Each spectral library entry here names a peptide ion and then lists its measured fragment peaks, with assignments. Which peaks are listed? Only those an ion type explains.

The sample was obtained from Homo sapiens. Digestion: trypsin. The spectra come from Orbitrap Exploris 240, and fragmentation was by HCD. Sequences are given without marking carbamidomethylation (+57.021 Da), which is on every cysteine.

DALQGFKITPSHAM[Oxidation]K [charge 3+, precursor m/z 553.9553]
(101.071, 13) immonium Q
(110.071, 20) immonium H
(120.081, 17) immonium F
(129.102, 100) y1-H2O
(147.113, 12) y1
(159.076, 68) a2
(187.071, 54) b2
(294.148, 16) y2
(300.154, 15) b3
(301.186, 10) y3-CH4SO
(333.192, 6) int GFK
(343.668, 16) y6(2+)
(365.185, 14) y3
(393.187, 9) int PSHA
(438.246, 6) y4-CH4SO
(446.277, 11) int GFKI
(502.245, 10) y4
(525.280, 10) y5-CH4SO
(589.277, 13) y5
(616.824, 11) y11(2+)
(617.328, 13) y11(2+) iso1
(622.329, 35) y6-CH4SO
(632.309, 6) b6
(648.851, 7) y12-CH4SO(2+)
(671.849, 9) y12-H2O(2+)
(672.344, 23) y12-NH3(2+)
(680.853, 11) y12(2+)
(686.328, 52) y6
(723.377, 18) y7-CH4SO
(737.393, 10) y13(2+)
(769.362, 6) y7-H2O
(787.376, 28) y7
(836.463, 10) y8-CH4SO
(873.488, 8) b8
(900.460, 12) y8
Assignment confidence: secure